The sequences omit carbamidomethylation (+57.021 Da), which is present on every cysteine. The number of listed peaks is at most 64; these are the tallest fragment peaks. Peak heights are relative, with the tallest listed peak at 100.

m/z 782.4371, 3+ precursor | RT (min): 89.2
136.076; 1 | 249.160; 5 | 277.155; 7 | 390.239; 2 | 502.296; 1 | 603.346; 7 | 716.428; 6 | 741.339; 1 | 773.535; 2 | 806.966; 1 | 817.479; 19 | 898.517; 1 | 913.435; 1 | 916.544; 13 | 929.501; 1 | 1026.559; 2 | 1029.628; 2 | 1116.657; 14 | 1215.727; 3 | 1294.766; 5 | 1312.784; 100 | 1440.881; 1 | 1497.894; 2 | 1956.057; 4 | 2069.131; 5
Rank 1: IYIVDEDGKPVSIVTLTDVLR
ID confidence: very high, 99%
Modifications: none | Theoretical neutral mass: 2344.2890 Da | Precursor mass error: +0.2 ppm | Bond coverage: 14 of 20 | Protein match: CBS domain-containing protein (CHLRE_12g528000v5, A8J5B8) | Organism: Chlamydomonas reinhardtii | Precursor neutral mass: 2344.289 Da | Order not shown by the fragments: I1-Y2, V4-E6, D18-R21
Peak annotations:
136.076  Imm-Y
249.160  a2+
277.155  b2+
390.239  b3+
502.296  y4+
603.346  y5+
716.428  y6+
806.966  y15++
817.479  y7+
916.544  y8+
1026.559  y19-NH3++
1029.628  y9+
1116.657  y10+
1215.727  y11+
1294.766  y12-H2O+
1312.784  y12+
1440.881  y13+
1497.894  y14+
1956.057  y18+
2069.131  y19+

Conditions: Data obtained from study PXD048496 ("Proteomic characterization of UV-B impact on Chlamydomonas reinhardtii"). Species sampled: Chlamydomonas reinhardtii. Conditions of this sample: material: cells, membrane-enriched pellet; treatment: UV-B; time: 16 h; medium: High Salt Medium. Digestion of the proteins employed trypsin. Mass spectrometer used: Q Exactive HF.